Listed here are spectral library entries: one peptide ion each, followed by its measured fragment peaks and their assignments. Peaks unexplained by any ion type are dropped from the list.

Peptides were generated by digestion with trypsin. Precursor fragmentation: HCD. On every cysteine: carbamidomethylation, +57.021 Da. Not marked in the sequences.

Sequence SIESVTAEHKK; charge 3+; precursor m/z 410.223
86.097 482 imm L/I
102.056 93 imm E
110.072 196 imm H
129.103 210 y1-H2O
130.087 85 y1-NH3
147.113 143 y1
159.113 113 internal SV-CO
173.129 999 a2
187.108 38 internal SV
189.087 49 internal ES-CO
199.072 106 internal ES-H2O
201.124 113 b2
217.082 60 internal ES
239.114 148 internal EH-CO
249.099 25 internal EH-H2O
266.161 87 internal HK
267.109 38 internal EH
275.208 59 y2
357.201 65 y6++
399.187 41 b4-H2O
406.737 36 y7++
412.266 84 y3
439.195 45 internal TAEH
450.251 44 y8++
466.241 29 internal AEHK
505.768 111 y9-H2O++
514.772 37 y9++
541.310 46 y4
612.347 103 y5
713.394 214 y6
812.462 41 y7
Probability: 99%

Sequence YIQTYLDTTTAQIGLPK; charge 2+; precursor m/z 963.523
136.076 999 imm Y
226.155 141 y2-H2O
244.166 584 y2
249.160 656 a2
277.155 244 b2
405.213 251 b3
414.272 359 y4
488.251 293 b4-H2O
506.264 148 b4
527.355 174 y5
928.548 143 y9
1029.596 160 y10
1144.619 315 y11
1257.707 324 y12
1521.819 173 y14
Probability: 90%

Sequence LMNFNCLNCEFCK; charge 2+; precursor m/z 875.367
129.103 256 y1-H2O
130.086 193 y1-NH3
133.043 158 imm C(cam)
147.113 322 y1
217.137 999 a2
228.134 103 internal LN
234.125 483 internal NF-CO
245.132 599 b2
246.091 281 internal MN
262.119 353 internal NF
274.120 141 internal CL
275.082 200 internal NC
289.132 140 y2-H2O
290.081 159 internal CE
307.144 641 y2
308.107 129 internal FC
359.175 603 b3
388.166 156 internal NCL
454.212 597 y3
551.194 101 internal NCEF
565.244 107 y4-H2O
583.258 206 y4
743.275 432 y5
857.330 572 y6
970.410 498 y7
1130.439 597 y8
1227.462 173 y9-NH3
1244.485 657 y9
1391.567 293 y10
1488.554 131 y11-NH3
1505.603 312 y11
Probability: 99%

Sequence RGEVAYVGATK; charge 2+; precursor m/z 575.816
84.045 318 imm E-H2O
84.081 662 imm K-NH3
102.056 205 imm E
129.103 808 y1-H2O
130.086 579 y1-NH3
136.076 372 imm Y
147.113 999 y1
230.151 135 y2-H2O
248.161 679 y2
319.197 152 y3
376.218 341 y4
416.722 124 b8++
442.234 180 b4
475.288 105 y5
485.285 91 a5
502.759 89 b10++
513.279 296 b5
566.816 100 p-H2O++
567.306 293 p-NH3++
648.344 152 a6
676.344 670 b6
692.365 98 y7-NH3
747.415 299 a7
775.407 260 b7
832.429 469 b8
875.479 471 a9
903.475 466 b9
976.517 181 y10-H2O
1004.521 193 b10
Probability: 99%